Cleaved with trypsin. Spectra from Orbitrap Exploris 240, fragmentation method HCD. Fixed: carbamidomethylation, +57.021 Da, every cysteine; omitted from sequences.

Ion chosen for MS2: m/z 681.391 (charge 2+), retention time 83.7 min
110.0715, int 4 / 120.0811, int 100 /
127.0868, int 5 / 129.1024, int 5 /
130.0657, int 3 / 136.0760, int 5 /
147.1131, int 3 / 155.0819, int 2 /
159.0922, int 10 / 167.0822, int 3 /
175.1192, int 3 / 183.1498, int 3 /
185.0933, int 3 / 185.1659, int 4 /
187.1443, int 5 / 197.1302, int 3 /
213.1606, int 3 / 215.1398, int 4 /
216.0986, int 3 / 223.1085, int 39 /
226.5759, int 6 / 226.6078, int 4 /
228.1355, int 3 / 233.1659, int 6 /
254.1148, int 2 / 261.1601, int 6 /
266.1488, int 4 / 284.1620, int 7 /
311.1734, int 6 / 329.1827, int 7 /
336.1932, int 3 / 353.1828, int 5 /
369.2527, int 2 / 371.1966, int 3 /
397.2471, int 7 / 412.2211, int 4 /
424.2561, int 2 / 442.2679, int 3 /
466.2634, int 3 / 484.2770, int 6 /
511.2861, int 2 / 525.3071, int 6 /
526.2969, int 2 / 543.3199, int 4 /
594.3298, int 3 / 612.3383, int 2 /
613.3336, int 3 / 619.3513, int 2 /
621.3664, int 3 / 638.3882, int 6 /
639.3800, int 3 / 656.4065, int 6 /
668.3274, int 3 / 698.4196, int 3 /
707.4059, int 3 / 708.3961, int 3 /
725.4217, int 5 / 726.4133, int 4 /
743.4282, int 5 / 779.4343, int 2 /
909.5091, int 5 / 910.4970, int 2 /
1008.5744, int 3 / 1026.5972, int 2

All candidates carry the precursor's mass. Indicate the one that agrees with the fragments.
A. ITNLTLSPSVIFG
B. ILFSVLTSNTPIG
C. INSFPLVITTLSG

ITNLTLSPSVIFG, candidate A.

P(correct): 99%
Fragment matches:
  120.0811 immonium F
  167.0822 int SP-H2O
  185.0933 int SP
  185.1659 int VI-CO
  187.1443 a2
  197.1302 b2-H2O
  213.1606 int VI
  215.1398 b2
  216.0986 int TN
  223.1085 y2
  228.1355 int NL
  233.1659 int IF-CO
  261.1601 int IF
  266.1488 int PSV-H2O
  284.1620 int PSV
  311.1734 b3-H2O
  329.1827 b3
  336.1932 y3
  371.1966 int SPSV
  397.2471 int PSVI
  424.2561 b4-H2O
  442.2679 b4
  525.3071 b5-H2O
  526.2969 b5-NH3
  543.3199 b5
  619.3513 y6
  638.3882 b6-H2O
  639.3800 b6-NH3
  656.4065 b6
  725.4217 b7-H2O
  726.4133 b7-NH3
  743.4282 b7
  909.5091 b9-H2O
  910.4970 b9-NH3
  1008.5744 b10-H2O
  1026.5972 b10